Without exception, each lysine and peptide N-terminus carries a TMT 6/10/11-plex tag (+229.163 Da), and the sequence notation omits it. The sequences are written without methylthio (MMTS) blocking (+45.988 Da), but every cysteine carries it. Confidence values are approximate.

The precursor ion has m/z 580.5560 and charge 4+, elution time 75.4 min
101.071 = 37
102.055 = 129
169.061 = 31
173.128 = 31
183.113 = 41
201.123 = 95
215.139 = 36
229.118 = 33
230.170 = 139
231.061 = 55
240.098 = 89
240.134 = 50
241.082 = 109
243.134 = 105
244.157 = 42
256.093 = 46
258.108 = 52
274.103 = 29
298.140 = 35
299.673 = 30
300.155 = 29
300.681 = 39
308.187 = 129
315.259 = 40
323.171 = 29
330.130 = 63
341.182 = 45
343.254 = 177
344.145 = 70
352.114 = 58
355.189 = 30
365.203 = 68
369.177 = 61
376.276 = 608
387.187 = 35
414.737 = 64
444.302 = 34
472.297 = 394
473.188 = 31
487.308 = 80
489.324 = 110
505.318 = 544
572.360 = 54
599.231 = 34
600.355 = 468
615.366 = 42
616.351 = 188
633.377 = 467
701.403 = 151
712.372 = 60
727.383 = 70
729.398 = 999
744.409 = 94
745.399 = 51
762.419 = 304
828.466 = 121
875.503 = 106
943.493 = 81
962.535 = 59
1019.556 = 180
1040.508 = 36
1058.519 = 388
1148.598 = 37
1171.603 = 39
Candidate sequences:
  LEQQ[Deamidated]VDDLEGSLEQEK	confident
Mods: deamidation on Q4
Chemical formula: C93[13C]8H165N21[15N]2O38
Matched intensity: 89%
Bonds covered: 15 of 15
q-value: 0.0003
Stretches of unproven order: none
Fragment annotation:
729.40	b4+
376.28	y1+
505.32	y2+
600.36	b3+
633.38	y3+
472.30	b2+
1058.52	b7+
762.42	y4+
616.35	y3-NH3+
1019.56	y7+
343.25	b1+
701.40	a4+
230.17	tag ion
102.06	immonium E
308.19	y3-H2O++
828.47	b5+
875.50	y5+
243.13	internal-LE
201.12	internal-SL
744.41	y4-H2O+
240.10	internal-EQ-H2O
943.49	b6+
487.31	y2-H2O+
344.15	internal-Q[Deamidated]VD
330.13	internal-VDD
712.37	b4-NH3+
962.54	y6+
231.06	internal-DD
572.36	a3+
258.11	internal-EQ
745.40	y4-NH3+
256.09	internal-EGS-H2O
615.37	y3-H2O+
244.16	y2-H2O++
183.11	internal-SL-H2O
315.26	a1+
1171.60	b8+
1148.60	y8+
101.07	immonium Q
215.14	internal-LE-CO
1040.51	b7-H2O+
387.19	internal-LEGS
444.30	a2+
229.12	internal-Q[Deamidated]V
173.13	internal-SL-CO
473.19	internal-DDLE
300.16	internal-LEG
274.10	internal-EGS

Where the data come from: Taxon: Mus musculus. Sample details: strain: C57BL/6J; material: quadriceps muscle; extract: TiO2 phosphopeptide enrichment (acetyl-lysine flow-through); sex: male; mixed groups: young, aged, aged + Corylin, pooled reference. Digestion of the proteins employed trypsin. Instrument | Orbitrap Fusion Lumos.